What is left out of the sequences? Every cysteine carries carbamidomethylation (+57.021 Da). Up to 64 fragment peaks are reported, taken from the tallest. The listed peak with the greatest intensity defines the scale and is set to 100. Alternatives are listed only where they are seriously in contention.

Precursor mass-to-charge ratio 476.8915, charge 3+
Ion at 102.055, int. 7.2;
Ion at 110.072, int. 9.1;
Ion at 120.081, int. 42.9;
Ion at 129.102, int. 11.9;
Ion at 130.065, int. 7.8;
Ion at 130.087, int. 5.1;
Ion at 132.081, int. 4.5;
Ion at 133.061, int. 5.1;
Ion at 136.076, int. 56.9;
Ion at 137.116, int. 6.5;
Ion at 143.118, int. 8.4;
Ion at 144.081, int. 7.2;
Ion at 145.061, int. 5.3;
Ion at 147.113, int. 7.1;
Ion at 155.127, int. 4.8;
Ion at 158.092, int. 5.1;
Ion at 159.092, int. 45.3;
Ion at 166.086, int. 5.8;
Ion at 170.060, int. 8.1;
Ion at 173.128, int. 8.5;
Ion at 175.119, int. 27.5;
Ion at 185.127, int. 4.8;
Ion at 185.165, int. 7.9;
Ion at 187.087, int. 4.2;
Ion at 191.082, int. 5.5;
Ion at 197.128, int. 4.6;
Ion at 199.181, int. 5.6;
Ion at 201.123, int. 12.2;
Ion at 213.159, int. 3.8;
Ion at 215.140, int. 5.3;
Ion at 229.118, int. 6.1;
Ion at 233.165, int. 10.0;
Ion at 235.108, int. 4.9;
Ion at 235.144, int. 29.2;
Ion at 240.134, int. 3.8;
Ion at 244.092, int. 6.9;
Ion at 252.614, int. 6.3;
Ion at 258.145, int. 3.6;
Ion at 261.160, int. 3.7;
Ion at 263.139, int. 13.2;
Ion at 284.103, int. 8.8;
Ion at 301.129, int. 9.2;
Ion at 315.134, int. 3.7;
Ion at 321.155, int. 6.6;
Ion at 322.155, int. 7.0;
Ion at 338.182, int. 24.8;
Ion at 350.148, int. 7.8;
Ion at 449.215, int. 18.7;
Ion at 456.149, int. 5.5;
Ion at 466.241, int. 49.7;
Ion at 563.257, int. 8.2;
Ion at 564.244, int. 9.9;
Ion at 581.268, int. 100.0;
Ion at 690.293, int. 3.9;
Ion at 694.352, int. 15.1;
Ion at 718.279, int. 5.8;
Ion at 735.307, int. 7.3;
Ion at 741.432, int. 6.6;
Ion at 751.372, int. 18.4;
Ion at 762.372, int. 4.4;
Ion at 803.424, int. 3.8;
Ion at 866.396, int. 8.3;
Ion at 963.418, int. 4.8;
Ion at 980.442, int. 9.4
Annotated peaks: 175.119 -> y1 +R; 338.182 -> y2 +Y; 466.241 -> y3 +Q; 581.268 -> y4 +D; 694.352 -> y5 +L; 751.372 -> y6 +G; 866.396 -> y7 +D; 980.442 -> y8 +N; 263.139 -> b2 +VY; 449.215 -> b3 +W; 563.257 -> b4 +N; 735.307 -> b6 +DG; 963.418 -> b8 +LD; 158.092 -> y1-NH3; 321.155 -> y2-NH3; 564.244 -> y4-NH3; 718.279 -> b6-NH3; 235.144 -> a2; 201.123 -> internal LD-CO; 229.118 -> internal LD; 244.092 -> internal DQ; 301.129 -> internal WN; 322.155 -> internal YW-CO; 350.148 -> internal YW; 136.076 -> immonium Y; 159.092 -> immonium W
Ranked matches:
* VYWNDGLDQYR - 99%
Formula: C65H89N17O20 | Organism: Homo sapiens | Precursor neutral mass: 1427.653 Da

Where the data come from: The sample under study is from Homo sapiens. Sample conditions: material: prostate tissue, FFPE radical prostatectomy; extract: whole cell protein extract, FASP digest; method: super-SILAC spike-in, SAX fractionation, Q Exactive. The proteins underwent trypsin digestion. Dissociation method: HCD.